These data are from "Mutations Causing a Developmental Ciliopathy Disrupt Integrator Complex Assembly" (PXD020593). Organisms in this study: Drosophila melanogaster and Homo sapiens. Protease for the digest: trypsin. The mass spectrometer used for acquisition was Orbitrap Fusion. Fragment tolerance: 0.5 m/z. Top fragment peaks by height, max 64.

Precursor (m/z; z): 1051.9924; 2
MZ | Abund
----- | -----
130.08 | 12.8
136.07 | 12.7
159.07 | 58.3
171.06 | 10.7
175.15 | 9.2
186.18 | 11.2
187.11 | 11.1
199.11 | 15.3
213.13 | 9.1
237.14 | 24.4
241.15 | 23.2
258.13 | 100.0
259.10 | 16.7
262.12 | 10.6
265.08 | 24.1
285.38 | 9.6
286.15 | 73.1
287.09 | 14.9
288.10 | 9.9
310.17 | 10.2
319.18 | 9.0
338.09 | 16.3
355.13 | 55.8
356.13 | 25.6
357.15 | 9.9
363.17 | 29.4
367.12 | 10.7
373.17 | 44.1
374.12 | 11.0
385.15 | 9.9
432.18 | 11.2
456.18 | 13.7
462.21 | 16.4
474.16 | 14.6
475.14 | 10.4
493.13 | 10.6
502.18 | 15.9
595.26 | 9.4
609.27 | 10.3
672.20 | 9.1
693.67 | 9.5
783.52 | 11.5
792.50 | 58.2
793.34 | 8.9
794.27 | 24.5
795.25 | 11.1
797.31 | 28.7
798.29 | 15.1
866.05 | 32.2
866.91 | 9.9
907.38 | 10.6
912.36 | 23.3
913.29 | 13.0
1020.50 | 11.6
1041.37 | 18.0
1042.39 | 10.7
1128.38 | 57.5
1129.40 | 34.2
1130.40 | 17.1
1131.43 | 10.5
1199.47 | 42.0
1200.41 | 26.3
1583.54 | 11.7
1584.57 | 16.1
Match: WVSFPTWASEDSTFVTSR, 99%
Modified residues: none
Bond coverage: 13 of 17
Protein: Paired amphipathic helix protein Sin3a (Sin3A, A0A0B4K765)
Taxon: Drosophila melanogaster
Order taken from the database: W1-V2, P5-W7, S12-T13
Annotated peaks: y1 = 175.15; a2 = 258.13; y2 = 262.12; b2 = 286.15; b3-H2O = 355.13; y3 = 363.17; b3 = 373.17; b3 M+1 = 374.12; y4 = 462.21; b4-H2O = 502.18; y5 = 609.27; y14++ = 792.50; y7 = 797.31; y7 M+1 = 798.29; y15++ = 866.05; y8 = 912.36; y8 M+1 = 913.29; y9 = 1041.37; y9 M+1 = 1042.39; y10 = 1128.38; y10 M+1 = 1129.40; y11 = 1199.47; y11 M+1 = 1200.41; y14 = 1583.54